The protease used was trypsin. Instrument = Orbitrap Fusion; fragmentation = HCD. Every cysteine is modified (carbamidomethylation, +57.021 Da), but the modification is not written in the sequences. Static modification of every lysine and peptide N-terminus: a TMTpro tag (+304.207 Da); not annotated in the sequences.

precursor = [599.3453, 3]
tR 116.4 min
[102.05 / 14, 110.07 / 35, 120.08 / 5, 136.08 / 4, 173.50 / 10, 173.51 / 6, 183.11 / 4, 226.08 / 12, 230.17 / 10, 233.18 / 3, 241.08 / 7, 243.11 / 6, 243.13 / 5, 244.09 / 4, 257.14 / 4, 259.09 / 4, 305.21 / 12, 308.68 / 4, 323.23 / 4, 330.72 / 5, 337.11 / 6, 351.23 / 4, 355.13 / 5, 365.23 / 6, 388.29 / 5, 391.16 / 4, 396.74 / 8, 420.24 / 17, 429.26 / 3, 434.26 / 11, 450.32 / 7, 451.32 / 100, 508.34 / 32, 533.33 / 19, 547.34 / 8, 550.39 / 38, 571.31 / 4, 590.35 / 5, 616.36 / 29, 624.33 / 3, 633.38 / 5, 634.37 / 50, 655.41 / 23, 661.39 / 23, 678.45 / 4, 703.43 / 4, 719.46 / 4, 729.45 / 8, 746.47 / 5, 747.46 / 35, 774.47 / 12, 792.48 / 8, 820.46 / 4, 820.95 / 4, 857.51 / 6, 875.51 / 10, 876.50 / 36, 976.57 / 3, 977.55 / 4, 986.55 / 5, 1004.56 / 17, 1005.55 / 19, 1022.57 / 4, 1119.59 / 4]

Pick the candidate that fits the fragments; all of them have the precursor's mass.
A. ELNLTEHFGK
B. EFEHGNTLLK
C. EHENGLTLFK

ELNLTEHFGK, listed as A.

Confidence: 99%
Fragment ions: [(102.05, "imm. E"), (110.07, "imm. H"), (120.08, "imm. F"), (305.21, "whole tag"), (396.74, "y4^2+"), (434.26, "b1"), (451.32, "y1"), (508.34, "y2"), (547.34, "b2"), (571.31, "b7^2+"), (655.41, "y3"), (661.39, "b3"), (746.47, "a4"), (774.47, "b4"), (857.51, "b5-H2O"), (875.51, "b5"), (976.57, "a6"), (986.55, "b6-H2O"), (1004.56, "b6"), (1022.57, "y6")]
Looks chimeric with: DLTLEENQVK, charge 3, m/z 599.68; its peaks: b2 533.33, y2 550.39, b3 634.37, y3 678.45, b4 747.46, b5 876.50, b6 1005.55, b7 1119.59